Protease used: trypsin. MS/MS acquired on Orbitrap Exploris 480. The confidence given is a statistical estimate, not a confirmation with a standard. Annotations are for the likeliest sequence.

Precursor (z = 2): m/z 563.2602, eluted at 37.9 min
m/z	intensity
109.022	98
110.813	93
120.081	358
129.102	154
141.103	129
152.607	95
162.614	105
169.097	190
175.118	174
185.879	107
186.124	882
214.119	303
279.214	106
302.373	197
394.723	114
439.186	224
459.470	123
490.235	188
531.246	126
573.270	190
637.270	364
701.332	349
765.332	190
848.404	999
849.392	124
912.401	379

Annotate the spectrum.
{"120.081": "imm(F)", "175.118": "y1", "186.124": "a2", "214.119": "b2", "490.235": "y4", "573.270": "y5-CH4SO", "637.270": "y5", "701.332": "y6-CH4SO", "765.332": "y6", "848.404": "y7-CH4SO", "912.401": "y7"}

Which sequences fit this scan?
NVFQM[Oxidation]NSNR
Reliability: 99%

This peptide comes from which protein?
Methyltransferase OMS1, mitochondrial (OMS1, Q06668), residues 55 to 63.

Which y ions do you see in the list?
y1, y4, y5, y6 and y7.

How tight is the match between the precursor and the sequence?
Calc. m/z 563.2589, error +2.3 ppm.

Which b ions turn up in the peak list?
b2.